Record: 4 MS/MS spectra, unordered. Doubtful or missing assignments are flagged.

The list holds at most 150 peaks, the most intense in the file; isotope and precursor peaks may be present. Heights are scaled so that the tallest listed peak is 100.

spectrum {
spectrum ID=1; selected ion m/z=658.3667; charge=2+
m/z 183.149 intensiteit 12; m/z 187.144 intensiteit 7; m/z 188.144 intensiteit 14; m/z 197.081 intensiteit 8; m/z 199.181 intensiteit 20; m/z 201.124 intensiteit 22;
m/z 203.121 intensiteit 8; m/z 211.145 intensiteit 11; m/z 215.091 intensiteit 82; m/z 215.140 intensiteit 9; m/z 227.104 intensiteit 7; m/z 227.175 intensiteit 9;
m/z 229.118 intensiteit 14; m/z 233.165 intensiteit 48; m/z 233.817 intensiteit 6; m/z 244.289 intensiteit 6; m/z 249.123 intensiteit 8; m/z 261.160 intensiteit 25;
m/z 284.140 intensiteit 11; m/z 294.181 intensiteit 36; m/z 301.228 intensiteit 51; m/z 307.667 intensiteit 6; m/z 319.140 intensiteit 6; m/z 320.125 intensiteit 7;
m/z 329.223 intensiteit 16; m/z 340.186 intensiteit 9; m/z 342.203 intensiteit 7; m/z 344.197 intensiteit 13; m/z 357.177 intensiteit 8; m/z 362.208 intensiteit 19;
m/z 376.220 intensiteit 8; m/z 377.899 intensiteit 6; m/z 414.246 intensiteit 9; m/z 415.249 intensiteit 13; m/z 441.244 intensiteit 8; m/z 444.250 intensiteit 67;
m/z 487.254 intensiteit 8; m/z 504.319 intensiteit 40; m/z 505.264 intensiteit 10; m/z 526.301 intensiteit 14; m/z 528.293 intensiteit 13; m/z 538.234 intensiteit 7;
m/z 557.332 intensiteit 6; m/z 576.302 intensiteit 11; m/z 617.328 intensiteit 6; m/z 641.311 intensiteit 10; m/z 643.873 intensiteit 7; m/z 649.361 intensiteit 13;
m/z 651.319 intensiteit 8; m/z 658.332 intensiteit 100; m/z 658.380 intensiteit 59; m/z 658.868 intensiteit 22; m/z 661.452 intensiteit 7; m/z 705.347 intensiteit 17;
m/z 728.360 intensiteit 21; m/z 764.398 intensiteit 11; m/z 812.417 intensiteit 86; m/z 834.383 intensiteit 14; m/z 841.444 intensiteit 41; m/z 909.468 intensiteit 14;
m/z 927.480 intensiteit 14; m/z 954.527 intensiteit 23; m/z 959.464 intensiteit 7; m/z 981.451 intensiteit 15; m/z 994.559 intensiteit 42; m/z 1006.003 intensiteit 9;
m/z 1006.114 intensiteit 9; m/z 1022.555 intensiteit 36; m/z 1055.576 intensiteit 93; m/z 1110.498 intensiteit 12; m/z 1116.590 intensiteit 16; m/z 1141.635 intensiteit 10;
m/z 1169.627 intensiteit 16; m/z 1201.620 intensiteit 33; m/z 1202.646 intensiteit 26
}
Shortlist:
1) LFTLISDPIFK + a sodium ion in place of a proton (+21.982 Da) (site open) [0.90]
Taxon: Saccharomyces cerevisiae
Explained peaks:
294.181  y2
504.319  y4
728.360  y6
841.444  y7
954.527  y8
1055.576  y9
528.293  y9 2+
1202.646  y10
261.160  b2
362.208  b3
812.417  b7
909.468  b8
1022.555  b9
1169.627  b10
344.197  b3-H2O
233.165  a2
994.559  a9
1141.635  a10
649.361  prec-H2O 2+
183.149  int. PI-CO
187.144  int. TL-CO
199.181  int. LI-CO
201.124  int. IS
211.145  int. PI
215.140  int. TL
227.175  int. LI
249.123  int. FT

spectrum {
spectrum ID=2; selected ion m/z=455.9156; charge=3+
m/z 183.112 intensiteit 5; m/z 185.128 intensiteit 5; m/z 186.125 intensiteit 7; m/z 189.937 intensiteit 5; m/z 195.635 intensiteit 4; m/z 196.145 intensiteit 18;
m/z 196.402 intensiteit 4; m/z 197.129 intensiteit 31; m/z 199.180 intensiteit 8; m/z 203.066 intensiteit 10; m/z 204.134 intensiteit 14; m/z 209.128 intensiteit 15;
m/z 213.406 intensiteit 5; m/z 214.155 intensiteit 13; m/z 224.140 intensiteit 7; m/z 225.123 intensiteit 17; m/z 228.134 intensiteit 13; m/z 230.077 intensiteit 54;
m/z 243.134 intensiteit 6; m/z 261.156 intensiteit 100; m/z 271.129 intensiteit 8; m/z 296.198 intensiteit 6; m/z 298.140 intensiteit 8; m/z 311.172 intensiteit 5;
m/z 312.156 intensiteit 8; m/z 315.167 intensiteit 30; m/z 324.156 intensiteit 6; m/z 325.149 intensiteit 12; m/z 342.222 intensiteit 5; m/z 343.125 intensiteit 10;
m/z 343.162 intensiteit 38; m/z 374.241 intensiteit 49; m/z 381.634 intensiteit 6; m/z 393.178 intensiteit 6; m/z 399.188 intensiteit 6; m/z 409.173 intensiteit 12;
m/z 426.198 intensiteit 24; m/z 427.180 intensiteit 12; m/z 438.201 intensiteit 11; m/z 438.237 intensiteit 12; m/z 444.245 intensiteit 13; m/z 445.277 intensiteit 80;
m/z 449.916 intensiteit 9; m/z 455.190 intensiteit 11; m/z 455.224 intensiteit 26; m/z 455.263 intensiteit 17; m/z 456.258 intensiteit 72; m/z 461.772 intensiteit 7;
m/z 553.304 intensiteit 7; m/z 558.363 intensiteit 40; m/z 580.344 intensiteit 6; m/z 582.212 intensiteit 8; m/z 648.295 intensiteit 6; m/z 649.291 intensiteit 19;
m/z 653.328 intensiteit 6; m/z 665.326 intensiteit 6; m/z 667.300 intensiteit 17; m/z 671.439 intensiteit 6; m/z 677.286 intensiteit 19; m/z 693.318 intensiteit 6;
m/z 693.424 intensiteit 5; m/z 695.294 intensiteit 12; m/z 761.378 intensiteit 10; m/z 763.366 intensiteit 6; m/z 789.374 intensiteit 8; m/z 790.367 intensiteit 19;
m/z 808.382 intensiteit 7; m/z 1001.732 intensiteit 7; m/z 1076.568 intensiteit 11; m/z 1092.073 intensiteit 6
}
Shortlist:
1) QLSDGGLLIAIGGK with an aluminium ion in place of three protons (+23.958 Da) (unlocalised) [0.90]
Taxon: Saccharomyces cerevisiae
Explained peaks:
204.134  y2
261.156  y3
374.241  y4
445.277  y5
558.363  y6
671.439  y7
582.212  b6
695.294  b7
808.382  b8
186.125  y2-H2O
224.140  b2-H2O
225.123  b2-NH3
311.172  b3-H2O
312.156  b3-NH3
677.286  b7-H2O
790.367  b8-H2O
214.155  a2
667.300  a7
449.916  prec-H2O 3+
185.128  int. IA
228.134  int. GGL

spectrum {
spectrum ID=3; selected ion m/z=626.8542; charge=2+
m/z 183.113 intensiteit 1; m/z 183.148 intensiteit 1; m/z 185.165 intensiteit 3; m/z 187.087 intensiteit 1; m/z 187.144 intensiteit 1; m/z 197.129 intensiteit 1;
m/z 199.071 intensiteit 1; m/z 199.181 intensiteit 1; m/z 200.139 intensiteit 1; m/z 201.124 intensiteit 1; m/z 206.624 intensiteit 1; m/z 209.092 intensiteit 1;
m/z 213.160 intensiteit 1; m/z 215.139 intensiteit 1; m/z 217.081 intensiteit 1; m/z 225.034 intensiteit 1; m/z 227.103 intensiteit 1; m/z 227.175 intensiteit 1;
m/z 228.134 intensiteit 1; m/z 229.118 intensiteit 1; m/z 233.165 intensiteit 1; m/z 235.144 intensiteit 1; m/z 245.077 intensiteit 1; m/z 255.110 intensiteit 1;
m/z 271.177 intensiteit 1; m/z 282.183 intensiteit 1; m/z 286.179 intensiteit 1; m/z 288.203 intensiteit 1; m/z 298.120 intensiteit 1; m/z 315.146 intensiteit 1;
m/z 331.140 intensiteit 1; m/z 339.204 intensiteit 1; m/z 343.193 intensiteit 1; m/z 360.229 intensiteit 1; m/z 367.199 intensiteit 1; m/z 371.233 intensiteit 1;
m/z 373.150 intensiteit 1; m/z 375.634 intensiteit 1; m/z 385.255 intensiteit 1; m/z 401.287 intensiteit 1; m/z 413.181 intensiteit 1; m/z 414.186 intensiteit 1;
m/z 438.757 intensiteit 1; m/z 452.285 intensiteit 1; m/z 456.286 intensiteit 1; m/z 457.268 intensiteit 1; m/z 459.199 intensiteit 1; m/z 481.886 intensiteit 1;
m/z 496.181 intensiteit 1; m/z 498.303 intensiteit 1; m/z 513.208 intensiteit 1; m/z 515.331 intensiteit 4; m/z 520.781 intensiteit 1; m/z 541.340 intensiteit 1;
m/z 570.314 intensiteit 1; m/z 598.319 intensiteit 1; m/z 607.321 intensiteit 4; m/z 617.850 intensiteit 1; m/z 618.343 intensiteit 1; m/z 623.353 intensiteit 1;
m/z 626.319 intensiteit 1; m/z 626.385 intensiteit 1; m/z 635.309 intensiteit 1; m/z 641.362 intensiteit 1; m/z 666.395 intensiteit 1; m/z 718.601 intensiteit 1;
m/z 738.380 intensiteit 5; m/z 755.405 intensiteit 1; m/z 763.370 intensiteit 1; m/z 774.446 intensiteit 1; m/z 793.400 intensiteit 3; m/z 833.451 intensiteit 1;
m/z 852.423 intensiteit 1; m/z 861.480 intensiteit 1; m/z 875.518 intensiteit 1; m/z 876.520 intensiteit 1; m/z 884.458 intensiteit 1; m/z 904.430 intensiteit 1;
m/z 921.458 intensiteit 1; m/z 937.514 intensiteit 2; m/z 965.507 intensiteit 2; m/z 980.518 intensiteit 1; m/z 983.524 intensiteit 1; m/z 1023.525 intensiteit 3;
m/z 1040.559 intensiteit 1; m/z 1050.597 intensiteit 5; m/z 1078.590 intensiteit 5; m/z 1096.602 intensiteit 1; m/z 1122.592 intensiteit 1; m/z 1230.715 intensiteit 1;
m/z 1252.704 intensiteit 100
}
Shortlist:
1) IVFIQDNIIR plus a sodium ion in place of a proton (+21.982 Da), site not determined [0.90]
Taxon: Saccharomyces cerevisiae
Explained peaks:
288.203  y2
401.287  y3
515.331  y4
1040.559  y8
520.781  y8 2+
570.314  y9 2+
213.160  b2
360.229  b3
738.380  b6
852.423  b7
965.507  b8
1078.590  b9
271.177  y2-NH3
498.303  y4-NH3
635.309  y5-NH3
763.370  y6-NH3
1023.525  y8-NH3
1122.592  y9-NH3
185.165  a2
937.514  a8
1050.597  a9
617.850  prec-H2O 2+
618.343  prec-NH3 2+
1252.704  prec

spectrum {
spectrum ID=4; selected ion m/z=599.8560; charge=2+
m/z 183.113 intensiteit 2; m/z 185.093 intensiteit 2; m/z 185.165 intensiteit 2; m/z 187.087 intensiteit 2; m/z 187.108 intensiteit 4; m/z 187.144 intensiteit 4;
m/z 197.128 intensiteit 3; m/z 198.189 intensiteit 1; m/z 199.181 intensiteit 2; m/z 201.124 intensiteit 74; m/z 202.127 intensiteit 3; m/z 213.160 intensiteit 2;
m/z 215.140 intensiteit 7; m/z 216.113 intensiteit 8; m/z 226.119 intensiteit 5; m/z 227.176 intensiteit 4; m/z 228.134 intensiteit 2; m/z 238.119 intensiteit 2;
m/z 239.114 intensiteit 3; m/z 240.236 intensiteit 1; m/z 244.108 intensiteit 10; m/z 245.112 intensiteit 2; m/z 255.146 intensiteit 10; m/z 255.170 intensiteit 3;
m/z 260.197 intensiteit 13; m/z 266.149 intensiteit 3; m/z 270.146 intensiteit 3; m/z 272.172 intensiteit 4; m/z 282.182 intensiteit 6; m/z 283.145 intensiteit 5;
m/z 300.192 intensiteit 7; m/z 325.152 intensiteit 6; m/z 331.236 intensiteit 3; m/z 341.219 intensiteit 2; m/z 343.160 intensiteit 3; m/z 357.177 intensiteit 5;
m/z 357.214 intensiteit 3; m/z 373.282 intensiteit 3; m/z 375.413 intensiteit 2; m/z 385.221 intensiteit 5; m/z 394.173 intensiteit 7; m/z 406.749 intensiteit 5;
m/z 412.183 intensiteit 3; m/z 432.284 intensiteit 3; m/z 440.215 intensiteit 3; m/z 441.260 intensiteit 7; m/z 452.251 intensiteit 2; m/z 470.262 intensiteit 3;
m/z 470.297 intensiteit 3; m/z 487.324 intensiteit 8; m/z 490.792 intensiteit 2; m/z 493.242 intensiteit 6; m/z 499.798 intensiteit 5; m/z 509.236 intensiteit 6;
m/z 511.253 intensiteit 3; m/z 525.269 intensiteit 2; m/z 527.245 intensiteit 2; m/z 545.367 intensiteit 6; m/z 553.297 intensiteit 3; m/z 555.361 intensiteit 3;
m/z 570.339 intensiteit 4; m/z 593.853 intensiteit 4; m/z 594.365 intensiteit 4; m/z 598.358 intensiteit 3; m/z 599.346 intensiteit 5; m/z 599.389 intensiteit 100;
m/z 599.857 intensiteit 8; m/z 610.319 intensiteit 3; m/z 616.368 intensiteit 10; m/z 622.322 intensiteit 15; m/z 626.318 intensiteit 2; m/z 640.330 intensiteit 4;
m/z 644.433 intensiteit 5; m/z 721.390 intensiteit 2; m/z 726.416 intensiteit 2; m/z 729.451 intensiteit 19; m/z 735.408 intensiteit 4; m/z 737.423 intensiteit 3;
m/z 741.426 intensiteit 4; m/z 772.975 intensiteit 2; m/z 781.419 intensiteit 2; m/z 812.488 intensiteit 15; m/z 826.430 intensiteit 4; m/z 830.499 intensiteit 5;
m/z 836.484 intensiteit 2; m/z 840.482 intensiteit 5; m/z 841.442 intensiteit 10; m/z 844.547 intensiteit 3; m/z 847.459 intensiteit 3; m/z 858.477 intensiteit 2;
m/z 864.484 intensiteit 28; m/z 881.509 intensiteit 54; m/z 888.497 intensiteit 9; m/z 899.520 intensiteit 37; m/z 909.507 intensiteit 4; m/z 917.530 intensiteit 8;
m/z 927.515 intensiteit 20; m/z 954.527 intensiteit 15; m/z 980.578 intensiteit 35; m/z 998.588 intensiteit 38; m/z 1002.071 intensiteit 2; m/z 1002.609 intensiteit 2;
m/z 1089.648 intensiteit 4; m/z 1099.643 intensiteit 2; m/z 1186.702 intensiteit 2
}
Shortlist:
1) SLVST(-18.01)LENILK [0.75]
2) SLVS(-18.01)TLENILK [0.10]
The site of the modification is ambiguous.
Taxon: Saccharomyces cerevisiae
Explained peaks (top candidate):
260.197  y2
373.282  y3
487.324  y4
616.368  y5
729.451  y6
812.488  y7
406.749  y7 2+
899.520  y8
998.588  y9
499.798  y9 2+
201.124  b2
300.192  b3
470.262  b5
826.430  b8
470.297  y4-NH3
881.509  y8-H2O
441.260  y8-H2O 2+
980.578  y9-H2O
490.792  y9-H2O 2+
183.113  b2-H2O
282.182  b3-H2O
452.251  b5-H2O
599.857  prec 2+
185.165  int. LV-CO
187.108  int. VS
197.128  int. T(-18.01)L
199.181  int. IL-CO
213.160  int. LV
227.176  int. IL
228.134  int. NI
270.146  int. VST(-18.01)
341.219  int. NIL
357.177  int. LEN
440.215  int. T(-18.01)LEN
202.127  b2 iso1

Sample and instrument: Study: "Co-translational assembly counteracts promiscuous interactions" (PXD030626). Source species: Saccharomyces cerevisiae. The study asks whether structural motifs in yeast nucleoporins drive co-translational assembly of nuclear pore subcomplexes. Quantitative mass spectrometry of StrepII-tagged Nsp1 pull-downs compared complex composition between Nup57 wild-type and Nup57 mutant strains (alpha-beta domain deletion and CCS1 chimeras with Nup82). Strep-Tactin affinity pull-down eluates reduced (TCEP), alkylated (IAA), S-trap tryptic digestion, OASIS desalting; nano-LC C18 (50 cm) 90 min gradient, data-dependent HCD on Orbitrap Fusion Lumos. Enzymatic digestion was performed using trypsin. Instrument | Orbitrap Fusion Lumos. The peak lists were processed by MaxQuant, which moves fragments of known charge to their 1+ m/z.